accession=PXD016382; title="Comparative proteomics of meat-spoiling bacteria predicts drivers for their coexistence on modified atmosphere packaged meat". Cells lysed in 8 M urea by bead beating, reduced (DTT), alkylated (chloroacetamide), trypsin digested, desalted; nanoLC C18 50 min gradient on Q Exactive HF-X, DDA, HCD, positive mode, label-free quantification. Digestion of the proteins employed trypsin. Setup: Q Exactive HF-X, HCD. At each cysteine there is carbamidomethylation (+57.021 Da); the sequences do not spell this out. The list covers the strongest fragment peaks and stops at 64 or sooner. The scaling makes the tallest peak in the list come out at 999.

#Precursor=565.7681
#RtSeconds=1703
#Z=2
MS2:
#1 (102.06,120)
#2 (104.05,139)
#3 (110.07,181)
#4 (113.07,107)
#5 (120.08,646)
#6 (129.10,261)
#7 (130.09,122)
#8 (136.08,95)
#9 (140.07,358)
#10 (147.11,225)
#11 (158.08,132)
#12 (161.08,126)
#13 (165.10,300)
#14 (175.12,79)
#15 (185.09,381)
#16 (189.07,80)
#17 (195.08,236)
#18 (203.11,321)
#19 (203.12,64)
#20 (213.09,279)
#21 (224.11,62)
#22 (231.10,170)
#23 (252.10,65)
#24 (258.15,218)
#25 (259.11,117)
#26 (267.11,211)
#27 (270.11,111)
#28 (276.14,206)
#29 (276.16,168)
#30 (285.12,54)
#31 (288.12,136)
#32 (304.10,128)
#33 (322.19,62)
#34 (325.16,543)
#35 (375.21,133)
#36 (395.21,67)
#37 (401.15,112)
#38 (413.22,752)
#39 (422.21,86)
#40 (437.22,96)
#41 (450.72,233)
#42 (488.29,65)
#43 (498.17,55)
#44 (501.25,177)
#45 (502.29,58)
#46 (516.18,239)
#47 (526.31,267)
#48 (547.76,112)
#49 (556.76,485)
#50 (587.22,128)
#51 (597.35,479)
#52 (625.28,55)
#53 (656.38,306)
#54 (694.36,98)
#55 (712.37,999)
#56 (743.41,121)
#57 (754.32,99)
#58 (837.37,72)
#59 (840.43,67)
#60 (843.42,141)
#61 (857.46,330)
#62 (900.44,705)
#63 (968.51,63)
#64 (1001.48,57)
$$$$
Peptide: ETGMDAIHEK 99%
Precursor error: +12.6 ppm
Intensity explained: 63%
Order not fixed by the main ion series: none
Assigned peaks: 102.06 is a1; 104.05 is immonium M; 110.07 is immonium H; 129.10 is y1-H2O; 130.09 is y1-NH3; 147.11 is y1; 161.08 is int GM-CO; 189.07 is int GM; 203.11 is a2; 213.09 is b2-H2O; 231.10 is b2; 258.15 is y2-H2O; 267.11 is int HE; 270.11 is b3-H2O; 276.16 is y2; 288.12 is b3; 304.10 is int GMD; 322.19 is int AIH; 395.21 is y3-H2O; 401.15 is b4-H2O; 413.22 is y3; 422.21 is y7++; 437.22 is int DAIH; 450.72 is y8++; 501.25 is y9++; 516.18 is b5-H2O; 526.31 is y4; 556.76 is prec-H2O++; 587.22 is b6-H2O; 597.35 is y5; 694.36 is y6-H2O; 712.37 is y6; 837.37 is b8-H2O; 843.42 is y7; 900.44 is y8; 1001.48 is y9